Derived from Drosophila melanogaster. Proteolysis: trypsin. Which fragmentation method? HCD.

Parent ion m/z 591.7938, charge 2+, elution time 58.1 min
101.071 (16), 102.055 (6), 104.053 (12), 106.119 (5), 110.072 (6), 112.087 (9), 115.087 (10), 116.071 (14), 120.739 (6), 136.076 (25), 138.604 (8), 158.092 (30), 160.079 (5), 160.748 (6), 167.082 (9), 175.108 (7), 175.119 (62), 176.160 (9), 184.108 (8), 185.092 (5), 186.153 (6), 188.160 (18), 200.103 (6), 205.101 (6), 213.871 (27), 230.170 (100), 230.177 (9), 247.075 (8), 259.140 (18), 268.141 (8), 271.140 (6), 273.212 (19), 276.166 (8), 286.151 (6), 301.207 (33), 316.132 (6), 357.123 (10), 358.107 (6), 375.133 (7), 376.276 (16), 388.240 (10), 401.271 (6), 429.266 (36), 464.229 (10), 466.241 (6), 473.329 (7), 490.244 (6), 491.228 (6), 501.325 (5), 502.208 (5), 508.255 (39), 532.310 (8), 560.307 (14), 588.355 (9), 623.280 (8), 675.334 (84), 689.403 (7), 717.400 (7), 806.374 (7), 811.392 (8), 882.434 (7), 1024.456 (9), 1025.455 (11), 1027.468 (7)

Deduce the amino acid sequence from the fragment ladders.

The precursor has m/z 591.7938 and charge 2+, which gives a neutral mass of 1181.573 Da.

y ions read from the C-terminal end; the starting point is water plus a proton (19.018):
y1 175.119: +156.101 = R
y2 276.166: +101.047 = T
y4 508.255: +232.089 = possibly M + T
y5 623.280: +115.025 = D
Subtracting the last y ion from MH+: 559.30 = a gap, left open

b ladder (N-terminus first), start = proton (1.007):
b1 301.207: +300.200 = A with the terminal +229.16
b2 429.266: +128.059 = Q
b3 560.307: +131.041 = M
b4 675.334: +115.027 = D
b5 806.374: +131.040 = M
Interval from the last b ion to the full peptide (MH+ less H2O): 358.20 = a gap, left open

Given the precursor mass, the b ion at 806.374 and the y ion at 276.166 break bonds that are 101.05 apart: T

The assignment is [TMT6plex]-AQMDMTTR, and calculation gives its mass as 1181.574 Da.

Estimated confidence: 99%
Annotation: y1 175.119, y2 276.166, y4 508.255, y5 623.280, b1 301.207, b2 429.266, b3 560.307, b4 675.334, b5 806.374, y1-NH3 158.092, y2-NH3 259.140, y4-H2O 490.244, y4-NH3 491.228, a1 273.212, a2 401.271, a3 532.310, internal MD 247.075, internal QMD 375.133, Imm-Q 101.071, Imm-M 104.053, Imm-R-NH3 112.087, cleaved tag 230.170